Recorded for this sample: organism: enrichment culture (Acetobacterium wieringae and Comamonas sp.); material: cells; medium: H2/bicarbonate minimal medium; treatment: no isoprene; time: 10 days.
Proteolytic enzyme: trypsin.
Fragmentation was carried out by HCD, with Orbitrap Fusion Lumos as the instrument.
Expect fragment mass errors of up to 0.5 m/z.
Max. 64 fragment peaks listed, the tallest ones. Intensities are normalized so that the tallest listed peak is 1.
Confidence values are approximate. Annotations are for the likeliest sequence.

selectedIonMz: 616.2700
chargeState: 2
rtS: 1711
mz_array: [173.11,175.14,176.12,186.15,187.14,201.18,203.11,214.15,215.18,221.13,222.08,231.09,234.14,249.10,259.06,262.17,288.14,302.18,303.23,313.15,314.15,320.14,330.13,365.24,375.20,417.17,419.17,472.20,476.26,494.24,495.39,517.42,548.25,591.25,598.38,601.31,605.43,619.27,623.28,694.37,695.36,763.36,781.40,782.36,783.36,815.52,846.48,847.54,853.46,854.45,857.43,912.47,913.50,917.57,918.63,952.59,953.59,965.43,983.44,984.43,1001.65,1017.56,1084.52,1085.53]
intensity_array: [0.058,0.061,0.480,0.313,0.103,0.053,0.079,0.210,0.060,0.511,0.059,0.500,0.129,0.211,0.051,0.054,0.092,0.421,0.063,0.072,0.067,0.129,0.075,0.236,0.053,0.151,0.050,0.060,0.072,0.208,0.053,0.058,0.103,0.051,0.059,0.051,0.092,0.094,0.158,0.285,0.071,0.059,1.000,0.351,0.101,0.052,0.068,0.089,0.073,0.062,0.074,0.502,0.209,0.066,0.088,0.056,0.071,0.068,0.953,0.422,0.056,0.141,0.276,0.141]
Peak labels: 234.14 (y2 +SK), 365.24 (y3 +M), 494.24 (y4 +E), 623.28 (y5 +E), 694.37 (y6 +A), 781.40 (y7 +S), 912.47 (y8 +M), 983.44 (y9 +A), 1084.52 (y10 +T), 249.10 (b2 +FT), 320.14 (b3 +A), 476.26 (y4-H2O), 763.36 (y7-H2O), 965.43 (y9-H2O), 231.09 (b2-H2O), 302.18 (b3-H2O), 591.25 (b6-H2O), 221.13 (a2), 495.39 (y4+i), 695.36 (y6+i), 782.36 (y7+i), 913.50 (y8+i), 984.43 (y9+i)
Best match: FTAMSAEEMSK
Posterior probability: 99%
Competing matches: n/a
Chemical formula: C51H82N12O19S2
Mass error: -0.5 ppm
Matched intensity: 64%
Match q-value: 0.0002
Neutral mass: 1230.525 Da